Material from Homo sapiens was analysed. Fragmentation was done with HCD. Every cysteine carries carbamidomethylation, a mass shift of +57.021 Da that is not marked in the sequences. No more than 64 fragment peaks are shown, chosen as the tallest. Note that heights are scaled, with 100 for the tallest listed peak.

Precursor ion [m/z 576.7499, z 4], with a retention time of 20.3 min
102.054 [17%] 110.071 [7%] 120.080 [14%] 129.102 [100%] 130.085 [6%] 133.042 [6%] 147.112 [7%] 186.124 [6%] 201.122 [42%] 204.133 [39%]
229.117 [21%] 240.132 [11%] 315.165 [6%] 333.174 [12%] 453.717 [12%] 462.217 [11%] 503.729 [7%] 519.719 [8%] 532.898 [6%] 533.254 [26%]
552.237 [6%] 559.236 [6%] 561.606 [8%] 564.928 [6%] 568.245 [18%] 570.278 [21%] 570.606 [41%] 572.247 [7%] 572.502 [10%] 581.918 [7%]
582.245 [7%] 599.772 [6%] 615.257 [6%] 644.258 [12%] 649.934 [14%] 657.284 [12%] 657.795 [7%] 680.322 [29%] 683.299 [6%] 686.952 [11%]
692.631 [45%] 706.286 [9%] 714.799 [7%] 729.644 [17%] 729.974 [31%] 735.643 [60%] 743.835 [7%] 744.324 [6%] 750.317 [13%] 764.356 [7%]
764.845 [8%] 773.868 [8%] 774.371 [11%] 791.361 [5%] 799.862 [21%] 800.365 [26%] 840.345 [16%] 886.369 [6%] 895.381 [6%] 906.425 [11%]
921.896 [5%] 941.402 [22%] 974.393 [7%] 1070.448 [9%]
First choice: VEKCCKADDKETCFAEEGK
Conf.: strong
Molecular formula: C93H150N26O36S3
Calculated monoisotopic mass: 2302.9868 Da
Mass error: -7.1 ppm
Residues the ladder does not order: C4-K6
Fragment annotation: 102.054 imm E | 120.080 imm F | 129.102 y1-H2O | 130.085 y1-NH3 | 133.042 imm C(cam) | 147.112 y1 | 186.124 y2-H2O | 201.122 a2 | 204.133 y2 | 229.117 b2 | 315.165 y3-H2O | 333.174 y3 | 462.217 y4 | 533.254 y5 | 572.247 p-H2O⁴⁺ | 572.502 p-H2O⁴⁺ M+1 | 599.772 y10²⁺ | 649.934 y16³⁺ | 657.284 y11²⁺ | 680.322 y6 | 692.631 y17³⁺ | 706.286 y12-NH3²⁺ | 714.799 y12²⁺ | 735.643 y18³⁺ | 750.317 y13²⁺ | 840.345 y7 | 886.369 b14²⁺ | 921.896 b15²⁺ | 941.402 y8 | 974.393 y16²⁺ | 1070.448 y9